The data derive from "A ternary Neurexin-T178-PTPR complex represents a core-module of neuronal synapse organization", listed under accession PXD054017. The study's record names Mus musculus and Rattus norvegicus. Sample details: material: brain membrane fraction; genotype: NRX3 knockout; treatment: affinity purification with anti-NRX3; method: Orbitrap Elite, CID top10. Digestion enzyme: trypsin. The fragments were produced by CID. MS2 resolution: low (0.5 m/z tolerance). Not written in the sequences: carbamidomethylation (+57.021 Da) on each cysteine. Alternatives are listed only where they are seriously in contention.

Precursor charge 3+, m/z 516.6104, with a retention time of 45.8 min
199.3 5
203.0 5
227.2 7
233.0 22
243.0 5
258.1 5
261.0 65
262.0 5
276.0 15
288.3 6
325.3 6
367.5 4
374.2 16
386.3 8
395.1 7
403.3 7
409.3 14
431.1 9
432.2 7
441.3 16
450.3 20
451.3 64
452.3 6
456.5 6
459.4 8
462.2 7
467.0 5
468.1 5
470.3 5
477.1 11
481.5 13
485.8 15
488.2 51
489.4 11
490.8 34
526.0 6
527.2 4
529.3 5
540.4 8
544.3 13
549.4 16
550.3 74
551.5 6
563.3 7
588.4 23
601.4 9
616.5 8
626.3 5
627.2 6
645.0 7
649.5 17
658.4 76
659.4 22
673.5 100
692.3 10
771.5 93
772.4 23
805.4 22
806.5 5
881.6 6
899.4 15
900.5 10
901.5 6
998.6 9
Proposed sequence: SDGLRSPGEVVYLR
Certainty: 0.99
Mods: none; Molecular formula: C67H110N20O22; Calculated monoisotopic mass: 1546.8104 Da; Precursor error: -0.6 ppm; Share of listed intensity explained: 43%; Backbone bonds with an ion: 8 of 13; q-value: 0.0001
Peak labels: 203.0: b2 | 276.0: y4^2 | 288.3: y2 | 325.3: y5^2 | 409.3: y7-H2O^2 | 441.3: b9-H2O^2 | 450.3: b9^2 | 451.3: y3 | 452.3: y3 isotope | 467.0: y8^2 | 490.8: b10-H2O^2 | 529.3: b5 | 549.4: b11^2 | 550.3: y4 | 551.5: y4 isotope | 588.4: y10^2 or a6 | 616.5: b6 | 645.0: y11^2 | 649.5: y5 | 673.5: y12^2 | 899.4: b9 | 900.5: b9 isotope | 998.6: b10